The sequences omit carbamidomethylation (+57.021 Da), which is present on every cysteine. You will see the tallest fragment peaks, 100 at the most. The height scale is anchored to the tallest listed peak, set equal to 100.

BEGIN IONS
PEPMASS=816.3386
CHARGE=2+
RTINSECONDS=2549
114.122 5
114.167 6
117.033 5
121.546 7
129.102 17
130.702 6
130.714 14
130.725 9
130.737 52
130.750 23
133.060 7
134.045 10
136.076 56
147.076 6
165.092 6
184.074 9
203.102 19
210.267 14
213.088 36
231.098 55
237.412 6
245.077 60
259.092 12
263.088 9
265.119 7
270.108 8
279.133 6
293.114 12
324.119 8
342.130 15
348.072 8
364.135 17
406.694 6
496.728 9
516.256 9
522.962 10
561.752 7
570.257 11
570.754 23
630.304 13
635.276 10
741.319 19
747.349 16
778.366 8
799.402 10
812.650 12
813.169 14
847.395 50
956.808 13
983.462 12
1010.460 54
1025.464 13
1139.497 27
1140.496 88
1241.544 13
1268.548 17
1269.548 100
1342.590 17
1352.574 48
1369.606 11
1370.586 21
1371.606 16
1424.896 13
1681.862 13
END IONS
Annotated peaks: 134.045 -> y1+ +D; 263.088 -> y2+ +E; 364.135 -> y3+ +T; 516.256 -> b4+; 847.395 -> b7+ +ETT; 1010.460 -> b8+ +Y; 1139.497 -> b9+ +E; 570.257 -> b9++; 1268.548 -> b10+ +E; 1369.606 -> b11+ +T; 245.077 -> y2-H2O+; 496.728 -> b8-H2O++; 1352.574 -> b11-NH3+; 741.319 -> b12-NH3++; 136.076 -> imm Y
Interpretation: RPFDETTYEETED, 99%
Modified residues: none | Precursor error: -0.5 ppm | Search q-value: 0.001 | From protein: Serine palmitoyltransferase 2 (SPTLC2, O15270) | Species: Homo sapiens | Order not shown by the fragments: R1-D4, E5-T7

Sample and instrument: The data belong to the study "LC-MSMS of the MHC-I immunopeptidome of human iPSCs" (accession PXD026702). Sample organism: Homo sapiens. Recorded for this sample: strain: Fibro-iPSC; material: cells; treatment: untreated; extract: MHC class I immunoprecipitation (W6/32). Proteolytic digestion was not part of the sample preparation. Measurements were performed with Q Exactive HF as the instrument.